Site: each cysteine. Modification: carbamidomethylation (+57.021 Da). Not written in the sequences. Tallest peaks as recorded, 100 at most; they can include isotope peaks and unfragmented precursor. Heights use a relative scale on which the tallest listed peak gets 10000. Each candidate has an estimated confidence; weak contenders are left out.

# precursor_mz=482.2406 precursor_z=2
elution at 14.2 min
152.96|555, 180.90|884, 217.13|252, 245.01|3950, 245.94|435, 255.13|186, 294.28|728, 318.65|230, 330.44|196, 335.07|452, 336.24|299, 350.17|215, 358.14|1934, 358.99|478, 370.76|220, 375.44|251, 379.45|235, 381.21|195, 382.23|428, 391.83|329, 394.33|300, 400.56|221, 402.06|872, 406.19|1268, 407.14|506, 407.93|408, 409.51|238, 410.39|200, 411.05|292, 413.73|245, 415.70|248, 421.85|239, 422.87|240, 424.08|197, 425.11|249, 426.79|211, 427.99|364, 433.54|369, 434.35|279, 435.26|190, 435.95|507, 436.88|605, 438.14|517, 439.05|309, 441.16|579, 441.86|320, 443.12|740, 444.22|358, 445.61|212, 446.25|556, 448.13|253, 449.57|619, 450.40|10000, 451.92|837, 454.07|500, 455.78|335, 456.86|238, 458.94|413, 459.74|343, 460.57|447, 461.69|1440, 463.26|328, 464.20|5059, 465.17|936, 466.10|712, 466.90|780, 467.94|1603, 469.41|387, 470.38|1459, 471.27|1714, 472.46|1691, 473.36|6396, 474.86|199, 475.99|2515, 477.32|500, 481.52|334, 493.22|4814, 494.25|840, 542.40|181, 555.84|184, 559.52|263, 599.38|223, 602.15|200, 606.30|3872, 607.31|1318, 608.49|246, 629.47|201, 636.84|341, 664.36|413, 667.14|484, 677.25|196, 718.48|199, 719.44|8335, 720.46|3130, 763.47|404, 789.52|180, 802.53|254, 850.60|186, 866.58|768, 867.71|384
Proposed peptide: PM[+15.9949]LLSACR
Probability correct: 99%
Elemental formula: C39H70N12O12S2; Calculated monoisotopic mass: 962.4678 Da; Intensity explained: 42%; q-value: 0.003; Protein's organism: Mus musculus; Precursor neutral mass: 962.467 Da
Assigned peaks:
217.13,a2
245.01,b2
335.07,y2
358.14,b3
358.99,b3 M+1
406.19,y3
471.27,b4
473.36,precursor-H2O++
493.22,y4
494.25,y4 M+1
606.30,y5
607.31,y5 M+1
719.44,y6
720.46,y6 M+1

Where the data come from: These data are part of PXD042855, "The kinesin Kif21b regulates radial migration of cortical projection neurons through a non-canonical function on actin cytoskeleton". Species sampled: Mus musculus. Sample details: material: brain cortex; time: embryonic day 18. Digestion enzyme: trypsin. The peptide ions were fragmented by CID; the mass spectrometer was Orbitrap Exploris 480. The fragment scans are low resolution (about ±0.5 m/z).